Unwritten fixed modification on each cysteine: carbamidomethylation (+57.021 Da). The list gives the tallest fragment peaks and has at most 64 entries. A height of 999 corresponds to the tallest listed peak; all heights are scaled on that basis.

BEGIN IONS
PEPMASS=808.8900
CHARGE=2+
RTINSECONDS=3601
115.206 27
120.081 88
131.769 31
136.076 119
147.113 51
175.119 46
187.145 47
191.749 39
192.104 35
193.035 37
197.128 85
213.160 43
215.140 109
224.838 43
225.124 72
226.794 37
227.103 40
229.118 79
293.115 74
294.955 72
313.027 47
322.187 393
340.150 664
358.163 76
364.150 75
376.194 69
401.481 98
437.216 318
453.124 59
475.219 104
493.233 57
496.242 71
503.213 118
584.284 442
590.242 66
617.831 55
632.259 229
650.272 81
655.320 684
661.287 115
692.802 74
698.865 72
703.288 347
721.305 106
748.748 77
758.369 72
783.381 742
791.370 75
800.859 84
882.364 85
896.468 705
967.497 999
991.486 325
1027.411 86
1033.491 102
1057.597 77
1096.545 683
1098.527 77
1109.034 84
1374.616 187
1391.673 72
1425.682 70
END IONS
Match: (ac)-SLDYEALQAFDFR - fairly confident, 90%
Modified residues: acetylation on the N-terminus
Elemental formula: C74H105N17O24
Calculated monoisotopic mass: 1615.7518 Da
Precursor mass error: +8.4 ppm
Neutral mass: 1615.765 Da
Peak annotations:
120.081,F immonium
136.076,Y immonium
175.119,y1
215.140,a2
225.124,b2-H2O
229.118,int LD
293.115,int YE
322.187,y2
340.150,b3-H2O
358.163,b3
364.150,int YEA
437.216,y3
503.213,b4-H2O
584.284,y4
632.259,b5-H2O
650.272,b5
655.320,y5
703.288,b6-H2O
721.305,b6
783.381,y6
896.468,y7
967.497,y8
1033.491,b9
1096.545,y9
1374.616,y11

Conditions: Derived from Homo sapiens. Peptides were generated by digestion with trypsin. Fragmentation: HCD.